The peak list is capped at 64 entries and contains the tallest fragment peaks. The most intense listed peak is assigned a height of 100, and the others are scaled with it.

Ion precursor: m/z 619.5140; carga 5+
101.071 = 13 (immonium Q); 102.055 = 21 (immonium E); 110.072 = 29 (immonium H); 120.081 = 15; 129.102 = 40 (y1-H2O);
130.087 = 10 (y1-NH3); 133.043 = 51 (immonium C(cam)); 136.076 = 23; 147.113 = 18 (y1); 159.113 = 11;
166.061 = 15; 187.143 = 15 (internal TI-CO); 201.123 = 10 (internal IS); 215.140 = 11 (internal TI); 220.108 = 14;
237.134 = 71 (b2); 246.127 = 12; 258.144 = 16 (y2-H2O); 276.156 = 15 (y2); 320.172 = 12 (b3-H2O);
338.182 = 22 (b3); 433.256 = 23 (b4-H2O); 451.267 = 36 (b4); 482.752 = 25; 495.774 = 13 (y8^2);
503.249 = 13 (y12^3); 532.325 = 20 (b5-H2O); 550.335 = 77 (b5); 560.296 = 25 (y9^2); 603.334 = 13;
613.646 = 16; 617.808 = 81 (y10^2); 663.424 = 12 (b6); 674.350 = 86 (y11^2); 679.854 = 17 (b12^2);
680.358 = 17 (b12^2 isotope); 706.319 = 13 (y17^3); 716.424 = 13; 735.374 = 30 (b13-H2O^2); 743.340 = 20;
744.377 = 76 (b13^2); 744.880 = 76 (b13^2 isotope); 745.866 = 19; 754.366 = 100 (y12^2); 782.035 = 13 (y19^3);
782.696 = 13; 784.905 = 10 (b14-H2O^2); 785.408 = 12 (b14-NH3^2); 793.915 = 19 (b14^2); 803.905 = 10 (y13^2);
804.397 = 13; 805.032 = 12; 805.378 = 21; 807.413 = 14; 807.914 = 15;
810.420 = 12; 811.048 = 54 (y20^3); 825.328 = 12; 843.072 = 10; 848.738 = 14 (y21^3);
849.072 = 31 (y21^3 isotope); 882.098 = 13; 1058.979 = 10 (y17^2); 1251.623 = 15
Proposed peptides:
1. VHTIVISVQHDEEVC[Carbamidomethyl]LDEMRDALKEK 0.99
Modified residues: carbamidomethylation on C15
Elemental formula: C131H217N37O45S2
Monoisotopic mass: 3092.5271 Da
Precursor error: +2.1 ppm
Intensity explained: 78%
Bonds covered: 16 of 25
Protein: S-adenosylmethionine synthase isoform type-2 (MAT2A, P31153)
Residues: 200-225
Observed mass: 3092.534 Da

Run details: The sample comes from Homo sapiens. Conditions of this sample: extract: whole proteome; method: triplex SILAC (light/medium/heavy), basic reversed-phase fractionation, Q Exactive; silac mix: light DMSO, medium lenalidomide 1 uM, heavy lenalidomide 10 uM; fraction: 04. Cleavage enzyme: trypsin. Peptides were fragmented with HCD.